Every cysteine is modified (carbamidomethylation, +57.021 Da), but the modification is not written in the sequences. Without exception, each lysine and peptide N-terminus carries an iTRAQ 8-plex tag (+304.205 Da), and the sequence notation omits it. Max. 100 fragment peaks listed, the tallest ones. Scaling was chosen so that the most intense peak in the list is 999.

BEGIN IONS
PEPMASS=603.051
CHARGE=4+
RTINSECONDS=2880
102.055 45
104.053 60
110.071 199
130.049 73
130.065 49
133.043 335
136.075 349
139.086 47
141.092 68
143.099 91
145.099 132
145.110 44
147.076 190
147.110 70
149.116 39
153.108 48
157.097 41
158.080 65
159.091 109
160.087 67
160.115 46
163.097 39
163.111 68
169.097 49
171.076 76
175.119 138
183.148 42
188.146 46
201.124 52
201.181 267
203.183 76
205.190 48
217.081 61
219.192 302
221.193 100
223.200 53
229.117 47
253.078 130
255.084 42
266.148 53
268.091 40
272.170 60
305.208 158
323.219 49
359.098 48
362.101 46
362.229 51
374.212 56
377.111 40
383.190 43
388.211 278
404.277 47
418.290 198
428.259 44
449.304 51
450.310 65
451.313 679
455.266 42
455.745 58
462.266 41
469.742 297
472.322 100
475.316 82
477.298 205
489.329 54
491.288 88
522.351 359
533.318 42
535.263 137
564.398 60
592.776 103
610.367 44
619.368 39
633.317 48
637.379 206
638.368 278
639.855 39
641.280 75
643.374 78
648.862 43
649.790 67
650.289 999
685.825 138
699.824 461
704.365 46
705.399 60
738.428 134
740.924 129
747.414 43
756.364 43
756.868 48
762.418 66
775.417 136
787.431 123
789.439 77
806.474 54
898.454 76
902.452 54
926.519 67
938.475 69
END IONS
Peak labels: 451.313: y1 +K; 522.351: y2 +A; 637.379: y3 +D; 738.428: y4 +T; 898.454: y5 +C; 491.288: b1 +W; 775.417: b3 +FH; 388.211: b3++; 938.475: b4 +Y; 469.742: b4++; 535.263: b5++ +M; 592.776: b6++ +N[+0.9840]; 650.289: b7++ +D; 699.824: b8++ +V; 756.364: b9++ +L; 619.368: y3-H2O; 641.280: b7-H2O++; 610.367: a2; 747.414: a3; 217.081: TD internal; 359.098: CTD-H2O internal; 362.101: MN[+0.9840]D internal; 377.111: CTD internal; 104.053: imm M; 110.071: imm H; 133.043: imm C(cam); 136.075: imm Y; 159.091: imm W; 756.868: b9++ isotope
Candidate: WFHYMN[+0.9840]DVLCTDAK - 98%
PTMs: deamidation on N6
Elemental formula: C95[13C]14H161N25[15N]2O30S2
Bonds covered: 12 of 13
Neutral mass: 2408.175 Da
Residues whose order the peaks leave open: F2-H3

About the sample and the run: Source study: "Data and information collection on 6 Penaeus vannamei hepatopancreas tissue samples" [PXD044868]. Source organism: Penaeus vannamei. Recorded for this sample: material: hepatopancreas; treatment: white spot syndrome virus infection; time: 12 h post infection. The peptides come from proteins digested with trypsin. Recorded on Q Exactive HF.